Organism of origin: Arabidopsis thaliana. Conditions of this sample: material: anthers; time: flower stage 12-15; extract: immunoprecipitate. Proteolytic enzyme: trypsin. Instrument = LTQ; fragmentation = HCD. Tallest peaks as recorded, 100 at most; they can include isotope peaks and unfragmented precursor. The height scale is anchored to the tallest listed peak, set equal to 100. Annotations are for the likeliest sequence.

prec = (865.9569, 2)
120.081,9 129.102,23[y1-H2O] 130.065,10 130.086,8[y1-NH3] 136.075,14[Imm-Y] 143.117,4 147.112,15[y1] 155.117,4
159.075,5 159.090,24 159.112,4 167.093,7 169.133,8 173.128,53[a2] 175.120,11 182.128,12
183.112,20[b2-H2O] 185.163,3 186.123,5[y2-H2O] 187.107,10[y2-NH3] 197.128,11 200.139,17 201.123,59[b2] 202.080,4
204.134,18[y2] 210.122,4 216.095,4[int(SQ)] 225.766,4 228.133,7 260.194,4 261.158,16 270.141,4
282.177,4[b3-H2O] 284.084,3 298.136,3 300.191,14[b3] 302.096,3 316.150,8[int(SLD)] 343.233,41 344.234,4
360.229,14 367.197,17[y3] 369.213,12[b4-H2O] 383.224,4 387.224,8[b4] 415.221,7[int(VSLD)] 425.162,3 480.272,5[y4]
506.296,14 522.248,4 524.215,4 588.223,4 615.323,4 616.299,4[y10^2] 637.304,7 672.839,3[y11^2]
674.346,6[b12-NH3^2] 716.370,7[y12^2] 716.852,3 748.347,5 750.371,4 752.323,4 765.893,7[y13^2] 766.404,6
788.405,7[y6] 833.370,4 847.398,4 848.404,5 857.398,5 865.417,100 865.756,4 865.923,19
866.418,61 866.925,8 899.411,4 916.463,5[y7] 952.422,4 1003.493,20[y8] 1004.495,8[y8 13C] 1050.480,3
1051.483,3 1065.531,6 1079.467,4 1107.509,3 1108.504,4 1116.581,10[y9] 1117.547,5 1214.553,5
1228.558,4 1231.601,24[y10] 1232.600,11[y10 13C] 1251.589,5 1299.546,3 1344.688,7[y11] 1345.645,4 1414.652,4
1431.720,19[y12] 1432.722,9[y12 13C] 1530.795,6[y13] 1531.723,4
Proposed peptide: SIVSLDLSQNH(cam)IYGK
Probability correct: 75%